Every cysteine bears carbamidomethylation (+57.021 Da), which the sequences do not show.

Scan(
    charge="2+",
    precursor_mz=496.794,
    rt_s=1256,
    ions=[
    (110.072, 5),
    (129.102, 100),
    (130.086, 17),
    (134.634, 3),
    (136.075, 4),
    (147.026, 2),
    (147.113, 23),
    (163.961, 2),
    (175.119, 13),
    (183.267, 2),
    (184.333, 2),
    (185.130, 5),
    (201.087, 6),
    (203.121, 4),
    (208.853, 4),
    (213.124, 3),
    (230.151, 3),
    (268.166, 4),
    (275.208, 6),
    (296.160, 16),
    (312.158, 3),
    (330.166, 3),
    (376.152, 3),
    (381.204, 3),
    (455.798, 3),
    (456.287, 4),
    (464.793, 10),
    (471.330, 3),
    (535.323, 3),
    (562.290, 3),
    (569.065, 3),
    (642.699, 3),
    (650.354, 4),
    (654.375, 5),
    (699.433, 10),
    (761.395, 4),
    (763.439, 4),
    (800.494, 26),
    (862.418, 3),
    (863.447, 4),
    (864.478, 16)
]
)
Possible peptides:
  KTLDM[+15.9949]IKK: confident
Molecular formula: C43H81N11O13S
Calculated mass: 991.5736 Da
Explained intensity: 60%
Bonds covered: 6 of 7
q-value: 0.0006
Measured neutral mass: 991.573 Da
Order not fixed by the main ion series: M5-I6
Peak assignments:
129.102,y1-H2O
130.086,y1-NH3
147.113,y1
213.124,b2-NH3
230.151,b2
268.166,y4^2
275.208,y2
312.158,int. TLD-H2O
330.166,int. TLD
376.152,int. LDM[+15.9949]
464.793,prec-CH4SO^2
471.330,y4-CH4SO
535.323,y4
650.354,y5
763.439,y6
864.478,y7

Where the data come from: Species sampled: Homo sapiens. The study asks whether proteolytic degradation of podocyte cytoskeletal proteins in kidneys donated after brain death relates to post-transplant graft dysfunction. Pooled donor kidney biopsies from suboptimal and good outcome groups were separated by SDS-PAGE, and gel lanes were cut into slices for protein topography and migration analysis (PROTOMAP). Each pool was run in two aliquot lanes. The sample: run type: fraction series; material: kidney cortex biopsy, pooled; fraction: gel slice 08. The peptides result from digestion with trypsin. Spectrometer: Q Exactive HF.